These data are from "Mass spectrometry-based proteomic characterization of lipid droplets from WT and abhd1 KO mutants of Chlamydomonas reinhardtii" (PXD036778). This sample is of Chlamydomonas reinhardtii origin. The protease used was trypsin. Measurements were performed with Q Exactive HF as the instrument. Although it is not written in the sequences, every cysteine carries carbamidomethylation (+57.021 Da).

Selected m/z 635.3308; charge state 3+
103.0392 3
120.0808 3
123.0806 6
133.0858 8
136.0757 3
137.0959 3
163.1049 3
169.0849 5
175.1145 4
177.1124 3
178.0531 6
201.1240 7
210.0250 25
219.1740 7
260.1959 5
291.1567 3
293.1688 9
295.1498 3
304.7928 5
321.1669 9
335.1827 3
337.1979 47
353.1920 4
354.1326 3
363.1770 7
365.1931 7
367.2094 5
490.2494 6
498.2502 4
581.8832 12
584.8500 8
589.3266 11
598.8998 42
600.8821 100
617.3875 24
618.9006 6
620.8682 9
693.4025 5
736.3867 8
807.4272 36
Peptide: DLNGQLQQTVAFVN(deam)DLK, fair, 70%
Observed mass: 1902.971 Da
Identified fragments:
mz,ion
120.0808,F immonium
201.1240,a_2
260.1959,y_2
490.2494,y_4
589.3266,y_5
736.3867,y_6
807.4272,y_7